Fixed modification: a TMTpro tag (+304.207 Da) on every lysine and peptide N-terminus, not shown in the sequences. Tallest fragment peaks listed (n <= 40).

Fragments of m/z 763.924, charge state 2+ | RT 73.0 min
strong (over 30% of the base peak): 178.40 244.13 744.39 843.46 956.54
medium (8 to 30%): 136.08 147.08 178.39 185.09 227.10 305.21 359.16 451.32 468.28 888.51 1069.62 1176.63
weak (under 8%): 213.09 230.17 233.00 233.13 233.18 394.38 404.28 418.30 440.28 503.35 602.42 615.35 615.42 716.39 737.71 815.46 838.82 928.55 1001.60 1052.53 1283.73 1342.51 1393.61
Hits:
1) YFEVILVDPQ 0.99
PTMs: only the fixed ones | Calculated mass: 1525.8353 Da | Matched intensity: 72% | Backbone bonds with an ion: 9 of 9 | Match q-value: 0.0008
Peak assignments: 136.08: imm Y; 147.08: y1; 185.09: internal-DP-CO; 213.09: internal-DP; 227.10: y2-NH3; 244.13: y2; 305.21: whole tag; 359.16: y3; 440.28: a1; 468.28: b1; 615.35: b2; 716.39: a3; 744.39: b3; 815.46: a4; 843.46: b4; 928.55: a5; 956.54: b5; 1069.62: b6; 1283.73: b8

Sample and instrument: The sample material stems from Saccharomyces cerevisiae. Conditions of this sample: strain: W303; material: cells; genotype: wild type; medium: YEPD (yeast extract, peptone, glucose); method: TMT isobaric labelling. The peptides come from proteins digested with trypsin. Peptides were fragmented with HCD.